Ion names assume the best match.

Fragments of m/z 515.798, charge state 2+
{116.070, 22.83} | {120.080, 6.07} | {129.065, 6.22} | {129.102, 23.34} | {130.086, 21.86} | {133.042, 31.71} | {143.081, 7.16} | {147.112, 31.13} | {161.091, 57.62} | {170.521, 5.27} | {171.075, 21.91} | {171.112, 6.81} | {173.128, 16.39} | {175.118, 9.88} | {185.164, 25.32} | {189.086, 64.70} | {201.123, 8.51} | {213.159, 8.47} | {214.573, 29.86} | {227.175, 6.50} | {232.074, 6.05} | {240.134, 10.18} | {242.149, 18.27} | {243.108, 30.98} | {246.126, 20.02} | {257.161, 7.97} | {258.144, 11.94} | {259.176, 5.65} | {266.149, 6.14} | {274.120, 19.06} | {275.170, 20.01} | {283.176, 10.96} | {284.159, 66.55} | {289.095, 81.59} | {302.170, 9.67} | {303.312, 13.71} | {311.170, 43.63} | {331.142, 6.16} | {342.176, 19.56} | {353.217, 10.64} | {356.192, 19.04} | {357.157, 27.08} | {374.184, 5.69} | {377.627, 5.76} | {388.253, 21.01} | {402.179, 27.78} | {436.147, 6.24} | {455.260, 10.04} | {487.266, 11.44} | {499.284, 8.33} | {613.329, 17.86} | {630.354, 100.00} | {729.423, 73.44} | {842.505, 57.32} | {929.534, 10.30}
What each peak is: y1 = 147.112, y2 = 275.170, y3 = 388.253, y5 = 630.354, y6 = 729.423, y7 = 842.505, y8 = 929.534, b2 = 189.086, b3 = 302.170, y1-H2O = 129.102, y1-NH3 = 130.086, y2-H2O = 257.161, y2-NH3 = 258.144, y4-NH3 = 499.284, y5-NH3 = 613.329, b2-H2O = 171.075, b3-H2O = 284.159, a2 = 161.091, int. SL-CO = 173.128, int. LV-CO = 185.164, int. SL = 201.123, int. LV = 213.159, int. QI = 242.149, int. NQ = 243.108, int. VNQ = 342.176, int. NQI = 356.192, int. LVNQ = 455.260
Interpretation: TSLVNQIQK 99%
Modified residues: none | Elemental formula: C44H79N13O15 | Monoisotopic mass: 1029.5819 Da | Explained intensity: 63% | Bond coverage: 7 of 8 | Protein's organism: Stylophora pistillata | Measured neutral mass: 1029.581 Da | Specificity: one end was not made by the enzyme

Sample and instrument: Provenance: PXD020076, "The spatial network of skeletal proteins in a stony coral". Species sampled: Stylophora pistillata. Bleached skeletal powder cross-linked with BS3 (5 or 10 mM), decalcified in 0.5 M EDTA into soluble and insoluble fractions, SDS-PAGE stacked, in-gel trypsin digestion; C18 reversed-phase LC-MS/MS on Q Exactive HF, cross-link search. Recorded for this sample: material: skeleton (cleaned skeletal powder); treatment: BS3 cross-linking; extract: EDTA-soluble skeletal organic matrix. enzyme=trypsin. The mass spectrometer was Q Exactive HF.